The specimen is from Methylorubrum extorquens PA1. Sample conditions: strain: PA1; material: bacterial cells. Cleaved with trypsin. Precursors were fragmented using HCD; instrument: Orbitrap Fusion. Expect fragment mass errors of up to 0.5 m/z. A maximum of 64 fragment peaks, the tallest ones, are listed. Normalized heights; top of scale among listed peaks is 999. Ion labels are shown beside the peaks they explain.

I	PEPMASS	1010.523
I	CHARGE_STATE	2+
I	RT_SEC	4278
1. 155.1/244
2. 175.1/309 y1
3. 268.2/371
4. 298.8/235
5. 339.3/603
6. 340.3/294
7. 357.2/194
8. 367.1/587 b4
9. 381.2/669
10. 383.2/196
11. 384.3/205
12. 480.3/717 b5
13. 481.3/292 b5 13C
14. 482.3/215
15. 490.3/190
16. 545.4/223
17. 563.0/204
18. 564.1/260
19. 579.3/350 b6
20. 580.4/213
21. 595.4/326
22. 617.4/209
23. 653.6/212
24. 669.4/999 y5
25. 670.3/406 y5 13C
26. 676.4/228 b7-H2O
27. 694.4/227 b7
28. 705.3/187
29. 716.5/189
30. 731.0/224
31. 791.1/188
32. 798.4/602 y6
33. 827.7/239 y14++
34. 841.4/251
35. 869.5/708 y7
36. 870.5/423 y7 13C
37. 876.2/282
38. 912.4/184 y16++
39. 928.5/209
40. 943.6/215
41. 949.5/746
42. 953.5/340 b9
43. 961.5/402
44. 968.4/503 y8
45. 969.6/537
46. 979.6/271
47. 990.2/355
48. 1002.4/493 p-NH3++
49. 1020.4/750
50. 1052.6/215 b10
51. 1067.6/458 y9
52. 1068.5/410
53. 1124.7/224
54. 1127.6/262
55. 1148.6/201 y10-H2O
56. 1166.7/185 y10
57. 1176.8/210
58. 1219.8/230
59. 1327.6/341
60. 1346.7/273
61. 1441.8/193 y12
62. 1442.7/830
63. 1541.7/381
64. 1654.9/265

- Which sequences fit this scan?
  VPGILVDC[Carbamidomethyl]VVVAEPEMHR (very high, 99%)

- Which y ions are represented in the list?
  y1, y5, y6, y7, y8, y9, y10, y12, y14 and y16.